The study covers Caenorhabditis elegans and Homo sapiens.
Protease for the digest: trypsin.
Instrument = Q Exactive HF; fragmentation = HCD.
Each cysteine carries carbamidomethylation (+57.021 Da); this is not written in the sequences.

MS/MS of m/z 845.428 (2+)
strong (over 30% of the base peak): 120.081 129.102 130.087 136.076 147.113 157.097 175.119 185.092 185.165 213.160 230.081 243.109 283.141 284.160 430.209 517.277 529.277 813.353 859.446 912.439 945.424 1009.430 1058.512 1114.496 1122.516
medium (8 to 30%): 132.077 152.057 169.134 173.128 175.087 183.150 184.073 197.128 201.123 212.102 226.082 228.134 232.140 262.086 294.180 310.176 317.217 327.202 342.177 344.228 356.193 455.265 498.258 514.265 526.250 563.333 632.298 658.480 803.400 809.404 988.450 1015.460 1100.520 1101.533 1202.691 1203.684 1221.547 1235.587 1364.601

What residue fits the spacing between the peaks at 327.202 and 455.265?
The observed gap, 128.063, agrees with the residue mass of glutamine (Q), 128.059.

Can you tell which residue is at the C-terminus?
R (arginine).

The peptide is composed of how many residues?
The peptide is 15 residues long.

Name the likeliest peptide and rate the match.
LVNQLLTEM[+15.9949]DGVEGR
Posterior probability: 99%
Lower-ranked matches: none found

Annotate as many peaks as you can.
  175.12 y(1)
  185.17 a(2)
  213.16 b(2)
  232.14 y(2)
  310.18 b(3)-NH3
  327.20 b(3)
  342.18 internal VNQ
  356.19 internal NQL
  455.27 b(4)
  517.28 y(5)
  632.30 y(6)
  945.42 y(9)-CH4SO
  1009.43 y(9)
  1058.51 y(10)-CH4SO
  1122.52 y(10)
  1235.59 y(11)

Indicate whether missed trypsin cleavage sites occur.
None were missed.

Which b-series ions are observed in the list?
b2, b3 and b4.

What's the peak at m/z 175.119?
At m/z 175.119 the ion is y(1), which denotes the last residue (R), charge 1+.